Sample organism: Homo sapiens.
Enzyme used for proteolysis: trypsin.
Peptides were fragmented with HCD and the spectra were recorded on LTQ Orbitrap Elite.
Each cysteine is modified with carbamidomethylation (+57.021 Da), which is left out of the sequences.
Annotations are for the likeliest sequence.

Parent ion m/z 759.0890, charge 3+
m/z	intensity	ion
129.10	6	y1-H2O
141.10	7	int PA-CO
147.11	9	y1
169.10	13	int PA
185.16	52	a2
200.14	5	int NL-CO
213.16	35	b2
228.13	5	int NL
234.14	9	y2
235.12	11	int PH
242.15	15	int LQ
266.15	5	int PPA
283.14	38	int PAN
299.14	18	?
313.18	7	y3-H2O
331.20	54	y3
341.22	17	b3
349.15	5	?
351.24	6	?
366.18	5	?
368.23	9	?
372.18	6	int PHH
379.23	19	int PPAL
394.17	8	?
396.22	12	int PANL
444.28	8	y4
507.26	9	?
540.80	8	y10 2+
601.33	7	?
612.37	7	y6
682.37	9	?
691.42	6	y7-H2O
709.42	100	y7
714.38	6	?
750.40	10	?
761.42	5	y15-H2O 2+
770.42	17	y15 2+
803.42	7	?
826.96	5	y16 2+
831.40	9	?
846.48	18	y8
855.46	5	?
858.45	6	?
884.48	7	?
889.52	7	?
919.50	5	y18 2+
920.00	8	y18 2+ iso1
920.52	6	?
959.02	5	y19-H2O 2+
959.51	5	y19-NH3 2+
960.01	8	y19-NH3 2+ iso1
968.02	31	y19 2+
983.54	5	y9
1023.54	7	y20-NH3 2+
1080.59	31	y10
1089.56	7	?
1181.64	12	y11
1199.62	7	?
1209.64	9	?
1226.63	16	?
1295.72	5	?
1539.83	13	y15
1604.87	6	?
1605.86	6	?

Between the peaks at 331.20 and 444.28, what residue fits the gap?
Subtraction gives 113.08, which matches the residue mass of leucine or isoleucine (L/I) (113.08).

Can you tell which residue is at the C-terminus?
Lysine (K)

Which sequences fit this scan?
1. VLQPANLGSTLTPHHPPALPSK (99%)

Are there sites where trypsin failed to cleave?
None.

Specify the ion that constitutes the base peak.
What appears at m/z 709.42 is y7, namely the last 7 residues (PPALPSK), charge 1+.

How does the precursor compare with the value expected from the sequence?
The calculated m/z equals 759.0901; accordingly, the error equals -1.4 ppm.